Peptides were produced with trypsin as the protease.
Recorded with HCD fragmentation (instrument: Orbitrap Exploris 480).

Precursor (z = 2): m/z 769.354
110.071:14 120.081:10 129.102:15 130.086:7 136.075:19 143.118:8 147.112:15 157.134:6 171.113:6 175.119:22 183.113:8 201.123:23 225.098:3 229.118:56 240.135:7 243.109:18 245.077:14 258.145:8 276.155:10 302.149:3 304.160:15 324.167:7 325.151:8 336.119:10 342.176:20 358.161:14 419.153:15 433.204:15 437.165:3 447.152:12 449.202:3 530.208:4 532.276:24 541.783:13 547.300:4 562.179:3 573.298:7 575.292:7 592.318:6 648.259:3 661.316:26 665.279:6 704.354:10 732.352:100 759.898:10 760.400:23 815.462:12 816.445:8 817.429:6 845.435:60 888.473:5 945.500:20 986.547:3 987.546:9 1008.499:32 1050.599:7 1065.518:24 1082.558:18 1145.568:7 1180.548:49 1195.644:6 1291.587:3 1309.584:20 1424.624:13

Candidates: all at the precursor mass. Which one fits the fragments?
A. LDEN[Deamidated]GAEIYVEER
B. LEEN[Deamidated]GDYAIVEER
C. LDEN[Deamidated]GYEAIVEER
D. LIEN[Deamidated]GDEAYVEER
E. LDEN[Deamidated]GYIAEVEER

Which one? E, LDEN[Deamidated]GYIAEVEER.

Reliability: 99%
Assigned peaks: {"imm. Y": 136.075, "y1": 175.119, "a2": 201.123, "b2": 229.118, "internal DE": 245.077, "y2": 304.160, "internal N[Deamidated]GY": 336.119, "b3": 358.161, "y3": 433.204, "internal N[Deamidated]GYI": 449.202, "b5": 530.208, "y4": 532.276, "y5": 661.316, "y6": 732.352, "y7": 845.435, "y8": 1008.499, "y9": 1065.518, "y10": 1180.548, "y11-18": 1291.587, "y11": 1309.584, "y12": 1424.624}